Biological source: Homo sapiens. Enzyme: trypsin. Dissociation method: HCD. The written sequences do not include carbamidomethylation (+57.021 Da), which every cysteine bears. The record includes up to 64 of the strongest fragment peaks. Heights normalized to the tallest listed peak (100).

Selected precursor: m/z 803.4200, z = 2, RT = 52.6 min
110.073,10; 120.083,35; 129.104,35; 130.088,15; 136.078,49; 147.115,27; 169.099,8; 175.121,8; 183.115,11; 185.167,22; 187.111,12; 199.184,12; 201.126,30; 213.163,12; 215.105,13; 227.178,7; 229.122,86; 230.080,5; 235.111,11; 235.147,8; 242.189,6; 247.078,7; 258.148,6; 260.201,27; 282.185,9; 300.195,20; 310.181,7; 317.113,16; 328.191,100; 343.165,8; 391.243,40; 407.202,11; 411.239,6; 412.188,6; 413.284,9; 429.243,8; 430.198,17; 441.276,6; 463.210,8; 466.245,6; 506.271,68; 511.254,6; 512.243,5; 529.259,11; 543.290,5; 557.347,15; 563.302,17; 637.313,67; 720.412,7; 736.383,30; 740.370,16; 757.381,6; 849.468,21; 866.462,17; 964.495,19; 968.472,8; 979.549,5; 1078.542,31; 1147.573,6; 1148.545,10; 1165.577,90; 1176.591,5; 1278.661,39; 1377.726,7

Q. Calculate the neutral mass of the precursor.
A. Computed: 1604.825 Da. Method: (m/z − 1.00728) × 2.

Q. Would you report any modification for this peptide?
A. Yes, deamidation on N11.

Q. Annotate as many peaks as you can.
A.
b3: 328.191
y10: 1165.577
b2: 229.122
y4: 506.271
y5: 637.313
y3: 391.243
y11: 1278.661
y1-H2O: 129.104
y9: 1078.542
y6: 736.383
a2: 201.126
y1: 147.115
y2: 260.201
int. VL-CO: 185.167
y7: 849.468
a3: 300.195
y8: 964.495
int. LSND: 430.198
int. SND: 317.113
y1-NH3: 130.088
int. DV: 215.105
int. DV-CO: 187.111
int. VL: 213.163
y10-NH3: 1148.545
a4: 413.284
int. NDL: 343.165
int. MN(+0.98): 247.078
b3-H2O: 310.181
y12: 1377.726
b4: 441.276
b7: 757.381
y10-H2O: 1147.573
y2-H2O: 242.189
int. ND: 230.080

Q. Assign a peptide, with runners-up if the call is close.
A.
1. LDVLSNDLVMN(+0.98)MLK (confidence 99%)

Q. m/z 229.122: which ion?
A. The peak at m/z 229.122 is assigned to b2, which represents the first 2 residues (LD), charge 1+.

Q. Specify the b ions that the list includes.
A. b2, b3, b4 and b7.